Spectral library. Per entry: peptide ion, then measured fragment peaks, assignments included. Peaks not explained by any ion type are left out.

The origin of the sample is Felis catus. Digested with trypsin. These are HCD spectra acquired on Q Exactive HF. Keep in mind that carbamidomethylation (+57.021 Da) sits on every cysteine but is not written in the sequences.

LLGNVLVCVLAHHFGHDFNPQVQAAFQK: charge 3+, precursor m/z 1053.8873
226.119 477 int(PQ)
227.176 999 b2
228.136 225 int(QV)
257.162 331 y2-H2O
258.144 497 y2-NH3
260.107 227 int(VC)
271.141 981 int(GNV)
275.172 326 y2
276.135 293 int(FQ)
284.197 249 b3
285.157 625 int(LGN)
325.188 248 int(PQV)
373.191 270 int(LVC)
381.209 155 b4-NH3
384.225 760 int(LGNV)
398.241 513 b4
422.242 598 y3
453.245 166 int(PQVQ)
469.315 431 a5
480.283 662 b5-NH3
493.279 556 y4
497.309 617 b5
564.317 571 y5
593.368 177 b6-NH3
675.349 318 y6-NH3
692.367 438 y6
791.442 237 y7
1016.553 789 y9
1130.591 196 y10
1226.108 151 y21 2+
1226.600 399 y21 2+ iso1
1275.625 237 y22 2+
1276.134 439 y22 2+ iso1
1277.658 277 y11
1332.178 145 y23 2+
1332.674 437 y23 2+ iso1
1586.776 196 y14
1733.844 238 y15
1734.838 277 y15 iso1
1870.915 204 y16
Conf.: very strong, 99%

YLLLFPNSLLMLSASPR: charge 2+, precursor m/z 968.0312
136.076 279 imm Y
175.119 266 y1
199.181 105 int(LL-CO)
201.123 49 int(SL)
212.103 70 int(PN)
227.175 189 int(LL)
249.160 389 a2
255.146 46 y2-NH3
261.161 62 int(LF)
272.172 64 y2
277.155 750 b2
299.137 52 int(PNS)
340.259 59 int(LLL)
359.204 39 y3
374.245 57 int(LLF)
390.239 352 b3
412.220 37 int(PNSL)
517.274 69 y5
630.362 52 y6
761.396 92 y7
874.481 88 y8
987.564 50 y9
1074.594 60 y10
1188.644 52 y11
1267.683 37 y12-H2O
1268.668 67 y12-NH3
1285.696 999 y12
1432.763 322 y13
1545.854 109 y14
Conf.: very strong, 99%

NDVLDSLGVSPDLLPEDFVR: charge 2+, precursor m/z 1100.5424
175.119 590 y1
230.077 598 b2
301.150 225 a3
329.145 985 b3
421.256 611 y3
518.275 569 y4-H2O
762.380 806 y6
988.560 395 y8
1200.625 741 y10
1287.663 999 y11
1386.727 225 y12
1443.755 855 y13
1556.822 190 y14
Conf.: strong, 90%

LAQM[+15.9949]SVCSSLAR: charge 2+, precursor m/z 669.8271
101.071 839 imm Q
157.133 314 a2
158.093 183 y1-NH3
175.119 999 y1
185.128 123 b2
246.156 189 y2
313.188 263 b3
533.307 209 y5
568.759 489 y10-H2O 2+
693.337 933 y6
792.408 693 y7
879.437 908 y8
1026.466 140 y9
Conf.: very strong, 99%